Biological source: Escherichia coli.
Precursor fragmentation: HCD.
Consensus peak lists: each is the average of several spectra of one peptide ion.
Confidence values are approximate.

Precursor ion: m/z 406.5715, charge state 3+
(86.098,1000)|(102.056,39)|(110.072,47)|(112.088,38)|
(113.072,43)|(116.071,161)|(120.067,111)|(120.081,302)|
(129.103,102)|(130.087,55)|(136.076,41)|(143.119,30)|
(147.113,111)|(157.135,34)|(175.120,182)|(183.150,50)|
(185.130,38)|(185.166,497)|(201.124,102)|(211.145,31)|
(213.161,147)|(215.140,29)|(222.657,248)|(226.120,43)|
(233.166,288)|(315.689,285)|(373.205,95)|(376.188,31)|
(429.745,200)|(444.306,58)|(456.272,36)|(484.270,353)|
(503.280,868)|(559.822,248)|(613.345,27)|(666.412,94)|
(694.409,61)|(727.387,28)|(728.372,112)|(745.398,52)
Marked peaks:
86.098,imm(L/I)
112.088,imm(R-NH3)
120.081,imm(F)
175.120,y1
185.166,a2
213.161,b2
222.657,y3^2+
315.689,y5^2+
373.205,y6^2+
376.188,internal FID
429.745,y7^2+
444.306,y3
503.280,y8^2+
559.822,y9^2+
613.345,y5-NH3
727.387,y6-H2O
728.372,y6-NH3
745.398,y6
Call: VLFIDADLRR
P(correct): 99%
Modified residues: none
Intensity explained: 70%
Bond coverage: 7 of 9
Species: Escherichia coli
Residues whose order the peaks leave open: A6-D7, L8-R9